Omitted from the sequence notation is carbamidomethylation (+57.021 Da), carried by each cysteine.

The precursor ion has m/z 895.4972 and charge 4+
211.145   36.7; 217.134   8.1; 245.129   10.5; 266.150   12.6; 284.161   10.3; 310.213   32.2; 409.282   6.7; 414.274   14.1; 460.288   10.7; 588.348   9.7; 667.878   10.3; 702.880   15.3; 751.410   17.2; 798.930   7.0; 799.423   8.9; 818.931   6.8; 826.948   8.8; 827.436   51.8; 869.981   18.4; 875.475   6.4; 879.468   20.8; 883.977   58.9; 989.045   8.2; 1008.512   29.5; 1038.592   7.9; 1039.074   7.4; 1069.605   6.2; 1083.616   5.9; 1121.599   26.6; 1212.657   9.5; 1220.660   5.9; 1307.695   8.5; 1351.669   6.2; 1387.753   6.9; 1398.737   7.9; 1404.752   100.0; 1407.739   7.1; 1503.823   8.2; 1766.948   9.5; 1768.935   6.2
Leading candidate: KVLGNSLVHESVAFN(+0.98)GIPLVVPSVLEQYQTALR, 0.80; else another sequence or form, 0.20
Precursor neutral mass: 3577.960 Da
Identified fragments: 460.29 y4, 588.35 y5, 751.41 y6, 879.47 y7, 1008.51 y8, 1121.60 y9, 1220.66 y10, 1307.70 y11, 1404.75 y12, 702.88 y12++, 1503.82 y13, 667.88 b13++, 798.93 b15++, 827.44 b16++, 1766.95 b17, 883.98 b17++, 989.05 b19++, 211.15 b2-NH3, 266.15 int(VPS-H2O), 284.16 int(VPS), 310.21 int(PLV), 409.28 int(PLVV)

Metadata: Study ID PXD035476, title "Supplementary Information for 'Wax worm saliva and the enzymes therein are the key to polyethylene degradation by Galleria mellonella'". Taxon: Galleria mellonella. The sample was digested using trypsin. Data were collected on Q Exactive HF.